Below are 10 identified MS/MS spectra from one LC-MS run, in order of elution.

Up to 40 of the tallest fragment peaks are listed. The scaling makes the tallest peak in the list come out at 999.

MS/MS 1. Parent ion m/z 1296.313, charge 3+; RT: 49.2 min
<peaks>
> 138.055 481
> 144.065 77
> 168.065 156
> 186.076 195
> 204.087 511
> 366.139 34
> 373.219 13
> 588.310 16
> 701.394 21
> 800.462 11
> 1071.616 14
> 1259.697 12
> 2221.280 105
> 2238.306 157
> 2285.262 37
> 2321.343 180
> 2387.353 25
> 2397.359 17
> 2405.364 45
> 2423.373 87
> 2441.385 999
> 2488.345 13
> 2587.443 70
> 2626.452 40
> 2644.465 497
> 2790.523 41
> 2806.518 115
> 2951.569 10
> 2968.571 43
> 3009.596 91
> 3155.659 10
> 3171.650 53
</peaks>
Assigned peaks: y3 +PTR 373.22, y5 +TN 588.31, y6 +I 701.39, y7 +V 800.46, y10 +GTL 1071.62, y12 +ST 1259.70, HexNAc fragment oxonium 138.06, HexNAc fragment oxonium 144.07, HexNAc-2H2O oxonium 168.07, HexNAc-H2O oxonium 186.08, HexNAc oxonium 204.09, HexHexNAc oxonium 366.14, Y0 2238.31, Y1 2441.39, Y1+Fuc 2587.44, Y2 2644.47, Y2+Fuc 2790.52, Y3 2806.52, Y4 2968.57
Possible peptides: {"[TMTpro]-GK[TMTpro]AN[Glycan:HexNAc5Hex3Fuc1]STGTLVITNPTR selected as M+1": 0.90}
Modifications: a TMTpro tag on the N-terminus, a TMTpro tag on K2 and an N-glycan of composition HexNAc5Hex3Fuc1 on N4 | Intensity explained: 83% | Taxon: Rattus norvegicus | Residues whose order the peaks leave open: G1-N4, S5-T6, G7-L9, T12-N13, P14-R16

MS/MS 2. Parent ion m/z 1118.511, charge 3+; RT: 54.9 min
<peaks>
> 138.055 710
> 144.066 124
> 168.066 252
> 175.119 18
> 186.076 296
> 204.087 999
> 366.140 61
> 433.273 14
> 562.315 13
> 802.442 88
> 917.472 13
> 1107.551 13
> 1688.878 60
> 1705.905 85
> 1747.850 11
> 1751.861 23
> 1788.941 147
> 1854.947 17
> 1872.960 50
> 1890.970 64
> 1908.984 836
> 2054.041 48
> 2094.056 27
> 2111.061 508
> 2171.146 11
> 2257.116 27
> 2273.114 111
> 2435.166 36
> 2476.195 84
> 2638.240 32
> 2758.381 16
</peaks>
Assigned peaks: y1 +R 175.12, y7 802.44, y8 +D 917.47, b1 +[TMTpro]-Q 433.27, b2 +E 562.32, HexNAc fragment oxonium 138.06, HexNAc fragment oxonium 144.07, HexNAc-2H2O oxonium 168.07, HexNAc-H2O oxonium 186.08, HexNAc oxonium 204.09, HexHexNAc oxonium 366.14, Y0 1705.91, Y1 1908.98
Possible peptides: {"[TMTpro]-QELN[Glycan:HexNAc5Hex3Fuc1]DSLQVAER": 0.90}
Modifications: a TMTpro tag on the N-terminus and an N-glycan of composition HexNAc5Hex3Fuc1 on N4 | Intensity explained: 73% | Residues whose order the peaks leave open: L3-N4, S6-E11

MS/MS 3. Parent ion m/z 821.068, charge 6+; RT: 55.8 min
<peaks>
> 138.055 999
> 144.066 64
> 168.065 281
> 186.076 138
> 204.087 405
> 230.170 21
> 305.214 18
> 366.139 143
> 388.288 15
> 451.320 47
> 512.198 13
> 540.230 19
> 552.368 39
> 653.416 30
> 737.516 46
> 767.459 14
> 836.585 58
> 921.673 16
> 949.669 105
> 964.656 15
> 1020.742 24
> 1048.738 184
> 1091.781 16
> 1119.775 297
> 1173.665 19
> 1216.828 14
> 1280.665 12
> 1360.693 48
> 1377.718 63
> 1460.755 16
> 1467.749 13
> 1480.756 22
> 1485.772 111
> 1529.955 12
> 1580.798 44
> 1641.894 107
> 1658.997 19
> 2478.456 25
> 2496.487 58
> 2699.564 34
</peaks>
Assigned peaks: y1 +K[TMTpro] 451.32, y2 +T 552.37, y3 +T 653.42, y4 +N 767.46, y9 1280.67, y10 +P 1377.72, b1 +[TMTpro]-K[TMTpro] 737.52, b2 +V 836.59, b3 +L 949.67, b4 +V 1048.74, b5 +A 1119.78, b6 +P 1216.83, b9 +PSE 1529.96, b10 +E 1659.00, y10-17 1360.69, a3 921.67, a4 1020.74, a5 1091.78, HexNAc fragment oxonium 138.06, HexNAc fragment oxonium 144.07, HexNAc-2H2O oxonium 168.07, HexNAc-H2O oxonium 186.08, HexNAc oxonium 204.09, HexHexNAc oxonium 366.14, HexHexNAcFuc oxonium 512.20, Y0 2496.49, Y1 2699.56, PPSEE internal 540.23, intact tag 305.21
Possible peptides: {"[TMTpro]-K[TMTpro]VLVAPPSEEANTTK[TMTpro], glycosylated (about 2425 Da of glycan, composition uncertain)": 0.90}

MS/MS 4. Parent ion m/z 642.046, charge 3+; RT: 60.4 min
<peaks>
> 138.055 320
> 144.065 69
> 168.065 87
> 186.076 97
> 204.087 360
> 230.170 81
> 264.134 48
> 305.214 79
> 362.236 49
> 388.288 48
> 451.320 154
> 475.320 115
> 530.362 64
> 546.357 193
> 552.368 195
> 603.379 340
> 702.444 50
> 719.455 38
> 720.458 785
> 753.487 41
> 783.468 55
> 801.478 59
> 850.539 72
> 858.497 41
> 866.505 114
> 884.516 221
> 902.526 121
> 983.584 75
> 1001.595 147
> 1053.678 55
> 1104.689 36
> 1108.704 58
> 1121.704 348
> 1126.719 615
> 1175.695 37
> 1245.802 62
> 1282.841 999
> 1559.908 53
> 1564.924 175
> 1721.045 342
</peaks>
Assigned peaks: y1 +K[TMTpro] 451.32, y2 +T 552.37, y4 +PA 720.46, y9 1175.70, b1 +[TMTpro]-G 362.24, b2 +L 475.32, b3 +A 546.36, b4 +G 603.38, b6 +PT 801.48, b7 +T 902.53, b8 +V 1001.60, y4-18 702.44, b6-18 783.47, b7-18 884.52, b8-18 983.58, HexNAc fragment oxonium 138.06, HexNAc fragment oxonium 144.07, HexNAc-2H2O oxonium 168.07, HexNAc-H2O oxonium 186.08, HexNAc oxonium 204.09, Y0 1721.05, intact tag 305.21
Possible peptides: {"[TMTpro]-GLAGPTTVPATK[TMTpro] plus O-linked sugar of composition HexNAc1 (+203.079 Da), site not determined": 0.90}

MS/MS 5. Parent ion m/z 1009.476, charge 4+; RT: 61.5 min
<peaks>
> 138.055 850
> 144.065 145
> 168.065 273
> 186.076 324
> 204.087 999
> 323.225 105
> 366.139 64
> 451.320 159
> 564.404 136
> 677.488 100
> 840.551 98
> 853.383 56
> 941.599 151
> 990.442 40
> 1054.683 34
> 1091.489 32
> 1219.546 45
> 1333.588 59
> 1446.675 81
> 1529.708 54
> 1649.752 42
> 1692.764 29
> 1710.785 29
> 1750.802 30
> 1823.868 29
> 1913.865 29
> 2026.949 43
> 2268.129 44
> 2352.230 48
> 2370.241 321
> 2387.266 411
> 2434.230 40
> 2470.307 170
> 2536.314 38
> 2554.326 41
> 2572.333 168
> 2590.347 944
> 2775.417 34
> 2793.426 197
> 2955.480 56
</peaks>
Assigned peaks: y1 +K[TMTpro] 451.32, y2 +L 564.40, y3 +L 677.49, y4 +Y 840.55, y5 +T 941.60, y6 +I 1054.68, b4 853.38, b5 +H 990.44, b6 +T 1091.49, b7 +Q 1219.55, b8 +N 1333.59, b9 +I 1446.68, b11 +TY 1710.79, b12 +L 1823.87, b10-18 1529.71, b11-18 1692.76, HexNAc fragment oxonium 138.06, HexNAc fragment oxonium 144.07, HexNAc-2H2O oxonium 168.07, HexNAc-H2O oxonium 186.08, HexNAc oxonium 204.09, HexHexNAc oxonium 366.14, Y0 2387.27, Y1 2590.35, Y2 2793.43, Y3 2955.48
Possible peptides: {"[TMTpro]-WSC[Carbamidomethyl]DHTQN[Glycan:HexNAc5Hex3Fuc1]ITYLLK[TMTpro]": 0.90}
Modifications: a TMTpro tag on the N-terminus, carbamidomethylation on C3, an N-glycan of composition HexNAc5Hex3Fuc1 on N8 and a TMTpro tag on K14 | Intensity explained: 82% | Residues whose order the peaks leave open: W1-D4

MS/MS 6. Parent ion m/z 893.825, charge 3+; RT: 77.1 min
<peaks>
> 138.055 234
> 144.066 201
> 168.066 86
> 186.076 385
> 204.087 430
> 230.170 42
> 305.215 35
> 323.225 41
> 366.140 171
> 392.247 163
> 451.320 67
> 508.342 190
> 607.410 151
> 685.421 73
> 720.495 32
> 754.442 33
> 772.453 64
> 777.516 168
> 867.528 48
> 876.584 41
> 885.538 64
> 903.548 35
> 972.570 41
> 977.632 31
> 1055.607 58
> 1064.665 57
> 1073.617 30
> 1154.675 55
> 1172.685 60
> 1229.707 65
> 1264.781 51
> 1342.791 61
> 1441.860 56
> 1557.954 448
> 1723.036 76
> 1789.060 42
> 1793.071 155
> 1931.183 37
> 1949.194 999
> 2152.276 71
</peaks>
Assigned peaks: y1 +K[TMTpro] 451.32, y2 +G 508.34, y3 +V 607.41, y4 +I 720.50, y5 +G 777.52, y6 +V 876.58, y7 +T 977.63, y8 +S 1064.67, y10 +SL 1264.78, y13 +PPV 1557.95, b1 +[TMTpro]-S 392.25, b4 +PPV 685.42, b5 +S 772.45, b6 +L 885.54, b7 +S 972.57, b8 +T 1073.62, b9 +V 1172.69, b10 +G 1229.71, b11 +I 1342.79, b12 +V 1441.86, b5-18 754.44, b6-18 867.53, b8-18 1055.61, b9-18 1154.68, HexNAc fragment oxonium 138.06, HexNAc fragment oxonium 144.07, HexNAc-2H2O oxonium 168.07, HexNAc-H2O oxonium 186.08, HexNAc oxonium 204.09, HexHexNAc oxonium 366.14, Y0 1949.19, Y1 2152.28, intact tag 305.22
Possible peptides: {"[TMTpro]-SPPVSLSTVGIVGK[TMTpro] with O-linked sugar of composition HexNAc2Hex2 (+730.264 Da) (unlocalised)": 0.90}

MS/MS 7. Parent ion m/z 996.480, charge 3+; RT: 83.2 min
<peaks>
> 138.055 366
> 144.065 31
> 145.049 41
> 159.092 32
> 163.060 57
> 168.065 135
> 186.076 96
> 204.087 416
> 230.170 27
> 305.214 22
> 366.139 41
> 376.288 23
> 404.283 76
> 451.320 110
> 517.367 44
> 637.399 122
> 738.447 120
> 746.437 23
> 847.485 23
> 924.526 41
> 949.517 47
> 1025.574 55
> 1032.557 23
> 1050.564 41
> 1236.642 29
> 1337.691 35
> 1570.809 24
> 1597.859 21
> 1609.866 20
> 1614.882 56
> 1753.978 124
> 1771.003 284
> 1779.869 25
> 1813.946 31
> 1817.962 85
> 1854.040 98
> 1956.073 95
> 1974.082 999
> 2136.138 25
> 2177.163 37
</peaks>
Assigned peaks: y1 +K[TMTpro] 451.32, y2 +W 637.40, y3 +T 738.45, y4 +W 924.53, y5 +T 1025.57, b1 +[TMTpro]-V 404.28, b2 +I 517.37, b4 +ND 746.44, b5 +T 847.49, y7-18 1236.64, a1 376.29, HexNAc fragment oxonium 138.06, HexNAc fragment oxonium 144.07, HexNAc-2H2O oxonium 168.07, HexNAc-H2O oxonium 186.08, HexNAc oxonium 204.09, HexHexNAc oxonium 366.14, Y0 1771.00, Y1 1974.08, Y2 2177.16, immonium W 159.09, intact tag 305.21
Possible peptides: {"[TMTpro]-VIN[Glycan:HexNAc2Hex5]DTWTWK[TMTpro]": 0.90}
Modifications: a TMTpro tag on the N-terminus, an N-glycan of composition HexNAc2Hex5 on N3 and a TMTpro tag on K9 | Intensity explained: 78% | Taxon: Rattus norvegicus | Residues whose order the peaks leave open: N3-D4

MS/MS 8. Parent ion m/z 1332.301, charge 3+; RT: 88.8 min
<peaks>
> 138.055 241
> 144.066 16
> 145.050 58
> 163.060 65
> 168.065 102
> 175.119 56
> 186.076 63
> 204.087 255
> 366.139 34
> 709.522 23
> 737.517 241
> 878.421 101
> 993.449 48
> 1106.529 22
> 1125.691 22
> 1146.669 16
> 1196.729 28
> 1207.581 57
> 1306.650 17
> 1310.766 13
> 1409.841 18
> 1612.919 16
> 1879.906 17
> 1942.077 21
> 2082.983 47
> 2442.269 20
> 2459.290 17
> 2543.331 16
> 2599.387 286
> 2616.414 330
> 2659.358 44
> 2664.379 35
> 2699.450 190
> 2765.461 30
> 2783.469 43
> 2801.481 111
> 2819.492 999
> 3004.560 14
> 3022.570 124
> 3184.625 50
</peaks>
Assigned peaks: y1 +R 175.12, y7 878.42, y8 +D 993.45, y9 +I 1106.53, y10 +T 1207.58, y11 +V 1306.65, y17 1879.91, b1 +[TMTpro]-K[TMTpro] 737.52, b5 1125.69, b6 +A 1196.73, b7 +N 1310.77, b8 +V 1409.84, a1 709.52, HexNAc fragment oxonium 138.06, HexNAc fragment oxonium 144.07, HexNAc-2H2O oxonium 168.07, HexNAc-H2O oxonium 186.08, HexNAc oxonium 204.09, HexHexNAc oxonium 366.14, Y0 2616.41, Y1 2819.49, Y2 3022.57, Y3 3184.63
Possible peptides: {"[TMTpro]-K[TMTpro]PGSFAN[Glycan:HexNAc2Hex6]VTIDMC[Carbamidomethyl]AIIDR": 0.90}
Modifications: a TMTpro tag on the N-terminus, a TMTpro tag on K1, an N-glycan of composition HexNAc2Hex6 on N7 and carbamidomethylation on C13 | Intensity explained: 74% | Taxon: Rattus norvegicus | Residues whose order the peaks leave open: P2-F5, M12-D17

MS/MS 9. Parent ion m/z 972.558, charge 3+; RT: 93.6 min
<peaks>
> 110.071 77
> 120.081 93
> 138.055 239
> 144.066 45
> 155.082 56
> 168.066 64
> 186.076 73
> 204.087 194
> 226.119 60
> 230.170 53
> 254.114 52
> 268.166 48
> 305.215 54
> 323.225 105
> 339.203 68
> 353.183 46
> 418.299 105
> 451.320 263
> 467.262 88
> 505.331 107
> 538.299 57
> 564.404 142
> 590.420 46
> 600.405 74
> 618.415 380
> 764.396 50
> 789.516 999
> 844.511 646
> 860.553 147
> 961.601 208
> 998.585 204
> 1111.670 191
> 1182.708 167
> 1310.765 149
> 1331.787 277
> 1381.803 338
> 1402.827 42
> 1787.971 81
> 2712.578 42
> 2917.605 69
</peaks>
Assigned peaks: y1 +K[TMTpro] 451.32, y2 +I 564.40, y4 +PQ 789.52, y5 +A 860.55, y6 +T 961.60, y10 1331.79, y11 +A 1402.83, b1 +[TMTpro]-I 418.30, b2 +S 505.33, b3 +L 618.42, b5 +PE 844.51, b7 +PG 998.59, b8 +L 1111.67, b9 +A 1182.71, b10 +Q 1310.77, b11 +A 1381.80, b3-18 600.41, a3 590.42, HexNAc fragment oxonium 138.06, HexNAc fragment oxonium 144.07, HexNAc-2H2O oxonium 168.07, HexNAc-H2O oxonium 186.08, HexNAc oxonium 204.09, Y0 2712.58, PG internal 155.08, PQ internal 226.12, PGL internal 268.17, PQI internal 339.20, PGLAQ internal 467.26, PGLAQA internal 538.30, intact tag 305.22
Possible peptides: {"[TMTpro]-ISLPEPGLAQAPSSVTAPQIK[TMTpro] plus O-linked sugar of composition HexNAc1 (+203.079 Da), site not determined": 0.90}

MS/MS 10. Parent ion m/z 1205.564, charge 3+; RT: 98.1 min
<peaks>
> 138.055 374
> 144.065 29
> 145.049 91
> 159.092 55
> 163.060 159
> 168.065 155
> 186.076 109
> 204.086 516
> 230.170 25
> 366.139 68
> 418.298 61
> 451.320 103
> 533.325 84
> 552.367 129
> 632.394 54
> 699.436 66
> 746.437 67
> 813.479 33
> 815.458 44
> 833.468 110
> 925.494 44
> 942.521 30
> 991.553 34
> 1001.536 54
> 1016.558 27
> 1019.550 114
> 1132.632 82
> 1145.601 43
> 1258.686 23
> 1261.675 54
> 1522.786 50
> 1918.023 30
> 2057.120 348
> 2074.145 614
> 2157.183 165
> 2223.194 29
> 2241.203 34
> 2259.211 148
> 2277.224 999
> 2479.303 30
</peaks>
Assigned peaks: y1 +K[TMTpro] 451.32, y2 +T 552.37, y3 +F 699.44, y4 +N 813.48, y5 +E 942.52, b1 +[TMTpro]-I 418.30, b2 +D 533.33, b3 +V 632.39, b4 +N 746.44, b5 +S 833.47, b6 +W 1019.55, b7 +I 1132.63, b8 +E 1261.68, b10 +NF 1522.79, y5-17 925.49, b5-18 815.46, b6-18 1001.54, a6 991.55, HexNAc fragment oxonium 138.06, HexNAc fragment oxonium 144.07, HexNAc-2H2O oxonium 168.07, HexNAc-H2O oxonium 186.08, HexNAc oxonium 204.09, HexHexNAc oxonium 366.14, Y0 2074.15, Y1 2277.22, immonium W 159.09
Possible peptides: {"[TMTpro]-IDVNSWIEN[Glycan:HexNAc2Hex7]FTK[TMTpro]": 0.90}
Modifications: a TMTpro tag on the N-terminus, an N-glycan of composition HexNAc2Hex7 on N9 and a TMTpro tag on K12 | Intensity explained: 78% | Taxon: Rattus norvegicus | Residues whose order the peaks leave open: none

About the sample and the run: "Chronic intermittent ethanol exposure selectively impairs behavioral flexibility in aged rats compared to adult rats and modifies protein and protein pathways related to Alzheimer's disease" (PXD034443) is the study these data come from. This one is from Rattus norvegicus. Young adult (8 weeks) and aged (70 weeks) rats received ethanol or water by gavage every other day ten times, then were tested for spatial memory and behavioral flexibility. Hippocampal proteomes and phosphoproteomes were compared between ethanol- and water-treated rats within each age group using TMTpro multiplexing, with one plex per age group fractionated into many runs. Sample details: material: hippocampus; time: young adult (8 weeks old at start); tmt mix: ethanol gavage and water gavage rats; fraction: 9. Digestion protease: trypsin. For these measurements the instrument was Q Exactive HF.